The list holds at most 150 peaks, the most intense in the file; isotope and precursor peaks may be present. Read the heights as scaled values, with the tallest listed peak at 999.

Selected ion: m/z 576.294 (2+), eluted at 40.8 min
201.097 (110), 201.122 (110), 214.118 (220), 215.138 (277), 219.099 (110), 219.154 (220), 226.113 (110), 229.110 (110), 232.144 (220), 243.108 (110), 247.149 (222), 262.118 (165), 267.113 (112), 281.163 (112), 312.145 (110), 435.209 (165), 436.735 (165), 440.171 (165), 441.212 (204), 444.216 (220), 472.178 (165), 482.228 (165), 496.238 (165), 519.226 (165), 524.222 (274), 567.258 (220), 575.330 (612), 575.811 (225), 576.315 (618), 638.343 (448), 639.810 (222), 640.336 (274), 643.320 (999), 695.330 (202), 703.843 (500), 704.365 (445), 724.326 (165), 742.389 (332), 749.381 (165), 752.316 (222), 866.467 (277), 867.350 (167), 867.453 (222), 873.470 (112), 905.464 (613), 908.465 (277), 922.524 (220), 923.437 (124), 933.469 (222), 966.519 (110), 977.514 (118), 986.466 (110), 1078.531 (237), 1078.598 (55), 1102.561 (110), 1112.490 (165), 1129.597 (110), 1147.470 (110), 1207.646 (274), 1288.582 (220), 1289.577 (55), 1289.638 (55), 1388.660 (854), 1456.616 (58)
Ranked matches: {"VFYVAQPDGR": "98%"}
PTMs: none; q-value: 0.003; Measured neutral mass: 1150.573 Da
Fragment ions: 643.32 (y6); 905.46 (y8); 742.39 (y7); 247.15 (b2); 219.15 (a2); 232.14 (y2); 444.22 (y4)

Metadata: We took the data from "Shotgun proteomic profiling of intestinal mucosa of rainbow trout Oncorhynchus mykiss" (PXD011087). Biological source: Oncorhynchus mykiss. Recorded for this sample: material: posterior intestinal mucosa; treatment: Yersinia ruckeri biotype 1 (CSF007-82) bath exposure; time: 3 days post exposure; extract: FASP tryptic digest. Digestion protease: trypsin. Acquisition was done on TripleTOF 5600.